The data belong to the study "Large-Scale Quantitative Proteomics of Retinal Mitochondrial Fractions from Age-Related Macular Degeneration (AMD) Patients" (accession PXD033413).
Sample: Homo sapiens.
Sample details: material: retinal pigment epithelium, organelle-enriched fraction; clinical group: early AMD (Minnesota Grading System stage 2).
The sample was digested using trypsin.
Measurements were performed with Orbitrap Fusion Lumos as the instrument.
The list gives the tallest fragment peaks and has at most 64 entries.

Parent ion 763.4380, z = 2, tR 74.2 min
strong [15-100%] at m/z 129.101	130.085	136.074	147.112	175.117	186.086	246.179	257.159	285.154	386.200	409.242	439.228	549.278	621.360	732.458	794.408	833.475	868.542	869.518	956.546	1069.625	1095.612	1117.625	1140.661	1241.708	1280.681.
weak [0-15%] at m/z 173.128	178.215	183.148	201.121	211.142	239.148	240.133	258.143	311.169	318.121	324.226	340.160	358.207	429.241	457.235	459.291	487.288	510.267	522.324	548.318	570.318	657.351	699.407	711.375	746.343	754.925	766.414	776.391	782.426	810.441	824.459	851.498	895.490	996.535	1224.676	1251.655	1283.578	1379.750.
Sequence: GAGVTALSHPLLYVK [99%]
Modified residues: none; Calculated monoisotopic mass: 1524.8664 Da; Precursor error: -3.3 ppm; Matched intensity: 74%; Termini: one end was not made by the enzyme; Order not shown by the fragments: G1-A2, P10-L11
Fragment annotation: 129.10 (y1-H2O), 130.09 (y1-NH3), 136.07 (immonium Y), 147.11 (y1), 173.13 (int VT-CO), 183.15 (int PL-CO), 186.09 (b3), 201.12 (int VT), 211.14 (int PL), 240.13 (int GVT-H2O), 246.18 (y2), 257.16 (a4), 258.14 (int GVT), 285.15 (b4), 324.23 (int PLL), 358.21 (a5), 386.20 (b5), 409.24 (y3), 429.24 (a6), 439.23 (b6-H2O), 457.24 (b6), 487.29 (int PLLY), 522.32 (y4), 570.32 (b7), 621.36 (y11++), 657.35 (b8), 699.41 (y13++), 732.46 (y6), 754.93 (precursor-NH3++), 766.41 (a9), 776.39 (b9-H2O), 794.41 (b9), 869.52 (y7), 956.55 (y8), 1069.63 (y9), 1117.63 (b12), 1140.66 (y10), 1224.68 (y11-NH3), 1241.71 (y11), 1280.68 (b13), 1379.75 (b14)